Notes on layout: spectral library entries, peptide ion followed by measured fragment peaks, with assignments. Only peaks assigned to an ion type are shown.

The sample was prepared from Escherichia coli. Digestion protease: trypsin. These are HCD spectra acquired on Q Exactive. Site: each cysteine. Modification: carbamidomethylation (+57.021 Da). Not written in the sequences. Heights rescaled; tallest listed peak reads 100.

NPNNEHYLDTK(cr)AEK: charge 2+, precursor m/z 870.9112
(110.072,39) <H immonium>
(129.103,73) <y1-H2O>
(147.113,100) <y1>
(195.076,35) <b2-NH3>
(212.103,43) <b2>
(258.145,44) <y2-H2O>
(276.155,28) <y2>
(308.135,23) <b3-H2O>
(309.119,22) <b3-NH3>
(347.192,96) <y3>
(644.365,42) <y5>
(813.885,87) <y13++>
(862.398,81) <parent-NH3++>
(1035.529,34) <y8>
(1172.586,43) <y9>
(1415.658,26) <y11>
Reliability: almost certain

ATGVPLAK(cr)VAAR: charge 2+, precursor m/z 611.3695
(145.097,4) <a2>
(155.082,5) <b2-H2O>
(173.092,12) <b2>
(175.119,8) <y1>
(183.149,11) <internal-PL-CO>
(211.145,4) <internal-PL>
(212.103,39) <b3-H2O>
(230.114,12) <b3>
(246.155,1) <y2>
(282.184,2) <internal-PLA>
(301.187,24) <a4>
(329.182,5) <b4>
(416.263,5) <y4>
(447.283,24) <y8++>
(478.303,2) <internal-PLAK(cr)>
(577.370,1) <internal-PLAK(cr)V>
(683.423,15) <y6>
(796.507,9) <y7>
(893.558,100) <y8>
(1049.648,2) <y10>
Reliability: almost certain

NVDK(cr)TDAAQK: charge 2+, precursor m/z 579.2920
(101.071,4) <Q immonium>
(129.102,13) <y1-H2O>
(130.086,8) <y1-NH3>
(147.113,13) <y1>
(186.124,100) <a2>
(197.092,3) <b2-NH3>
(200.103,2) <internal-AQ>
(214.118,16) <b2>
(257.161,6) <y2-H2O>
(258.145,9) <y2-NH3>
(275.172,9) <y2>
(288.119,3) <internal-TDA>
(312.121,2) <b3-NH3>
(312.154,8) <internal-DK(cr)>
(329.144,2) <b3>
(346.208,12) <y3>
(413.204,6) <internal-DK(cr)T>
(417.245,14) <y4>
(515.246,1) <y5-NH3>
(528.229,3) <internal-DK(cr)TD>
(532.274,12) <y5>
(633.320,24) <y6>
(829.445,12) <y7>
(926.453,3) <y8-H2O>
(927.443,4) <y8-NH3>
(944.468,46) <y8>
Reliability: almost certain